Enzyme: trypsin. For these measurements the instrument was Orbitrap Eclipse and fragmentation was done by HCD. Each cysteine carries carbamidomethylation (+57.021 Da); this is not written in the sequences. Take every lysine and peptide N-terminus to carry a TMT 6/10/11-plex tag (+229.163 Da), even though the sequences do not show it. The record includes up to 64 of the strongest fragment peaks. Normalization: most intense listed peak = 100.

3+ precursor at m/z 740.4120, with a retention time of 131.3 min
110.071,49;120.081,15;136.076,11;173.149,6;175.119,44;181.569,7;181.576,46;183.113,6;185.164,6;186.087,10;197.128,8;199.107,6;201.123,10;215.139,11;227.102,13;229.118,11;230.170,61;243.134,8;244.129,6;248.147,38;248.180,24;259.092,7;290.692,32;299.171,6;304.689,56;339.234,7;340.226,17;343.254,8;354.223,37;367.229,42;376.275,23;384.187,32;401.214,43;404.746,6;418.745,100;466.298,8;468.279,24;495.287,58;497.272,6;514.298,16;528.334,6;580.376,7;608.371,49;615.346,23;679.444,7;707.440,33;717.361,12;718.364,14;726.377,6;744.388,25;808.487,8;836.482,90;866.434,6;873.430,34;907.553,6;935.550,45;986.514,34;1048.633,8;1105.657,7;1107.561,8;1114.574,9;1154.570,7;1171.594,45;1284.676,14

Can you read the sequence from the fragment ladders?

The precursor appears at m/z 740.4120 with charge 3+; its neutral mass is 2218.214 Da.

y ions: C-terminus first, starting mass water plus a proton (19.018):
y1 175.119: +156.101 = R
y3 401.214: +226.095 = possibly E + P (order not shown)
y4 514.298: +113.084 = L/I
y5 615.346: +101.048 = T
y6 744.388: +129.042 = E
y7 873.430: +129.042 = E
y8 986.514: +113.084 = L/I
y9 1114.574: +128.060 = Q
y10 1171.594: +57.020 = G
y11 1284.676: +113.082 = L/I
How far from the last y ion to MH+? 934.55 = unidentified residues

b series from the N-terminal end, starting value H+ (1.007):
b1 367.229: +366.222 = H with the terminal +229.16
b2 495.287: +128.058 = Q
b3 608.371: +113.084 = L/I
b4 707.440: +99.069 = V
b5 836.482: +129.042 = E
b6 935.550: +99.068 = V
b7 1048.633: +113.083 = L/I
b8 1105.657: +57.024 = G

Result: HQLVEVLGQLEETL[gap 226.095]R, incomplete where a mass is shown. L is written for L/I.

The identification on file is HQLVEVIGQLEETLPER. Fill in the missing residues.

226.095 = PE (calculated 226.095)
Calculated mass 2218.216 Da; observed 2218.214 Da.

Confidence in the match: 0.99
Explained peaks:
175.119  y1
401.214  y3
514.298  y4
615.346  y5
744.388  y6
873.430  y7
986.514  y8
1114.574  y9
1171.594  y10
1284.676  y11
367.229  b1
495.287  b2
248.147  b2 2+
608.371  b3
304.689  b3 2+
707.440  b4
354.223  b4 2+
836.482  b5
418.745  b5 2+
935.550  b6
468.279  b6 2+
1048.633  b7
1105.657  b8
384.187  y3-NH3
497.272  y4-NH3
299.171  y5-H2O 2+
726.377  y6-H2O
1154.570  y10-NH3
339.234  a1
580.376  a3
679.444  a4
808.487  a5
907.553  a6
186.087  internal GQ
197.128  internal TL-H2O
199.107  internal PE-CO
201.123  internal VE-CO
215.139  internal TL
227.102  internal PE
229.118  internal VE
243.134  internal LE
259.092  internal EE
110.071  immonium H
230.170  tag ion